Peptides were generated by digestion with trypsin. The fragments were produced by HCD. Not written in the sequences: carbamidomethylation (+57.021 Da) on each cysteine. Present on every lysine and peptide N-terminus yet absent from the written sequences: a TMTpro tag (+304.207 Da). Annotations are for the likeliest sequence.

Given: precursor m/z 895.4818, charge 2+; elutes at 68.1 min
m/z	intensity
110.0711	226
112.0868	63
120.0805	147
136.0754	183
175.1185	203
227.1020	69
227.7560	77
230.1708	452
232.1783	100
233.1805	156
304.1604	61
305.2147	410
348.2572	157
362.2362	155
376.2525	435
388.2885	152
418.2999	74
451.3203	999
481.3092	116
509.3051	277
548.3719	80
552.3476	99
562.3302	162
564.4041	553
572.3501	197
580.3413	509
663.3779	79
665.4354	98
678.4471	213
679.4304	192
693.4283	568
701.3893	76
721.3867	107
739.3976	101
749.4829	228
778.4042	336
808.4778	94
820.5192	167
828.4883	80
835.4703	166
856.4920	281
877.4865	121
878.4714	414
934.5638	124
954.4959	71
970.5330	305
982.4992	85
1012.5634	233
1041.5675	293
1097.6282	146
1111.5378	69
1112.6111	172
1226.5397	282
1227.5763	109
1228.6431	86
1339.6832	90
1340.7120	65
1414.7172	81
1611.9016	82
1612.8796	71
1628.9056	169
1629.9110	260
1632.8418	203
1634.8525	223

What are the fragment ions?
y1 (451.3203); y2 (564.4041); y3 (679.4304); y4 (808.4778); y6 (1012.5634); y8 (1228.6431); y9 (1414.7172); b1 (376.2525); b2 (562.3302); b3 (663.3779); b4 (778.4042); b6 (982.4992); b7 (1111.5378); a1 (348.2572); a6 (954.4959); imm F (120.0805); tag ion (305.2147)

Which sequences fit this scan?
AWTDGFEDIK
Match confidence: 99%

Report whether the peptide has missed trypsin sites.
No site was missed.

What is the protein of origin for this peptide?
Espin-like protein (ESPNL, Q6ZVH7), residues 914 to 923.

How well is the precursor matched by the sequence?
Taking 895.4844 as the calculated m/z, the error equals -3.0 ppm.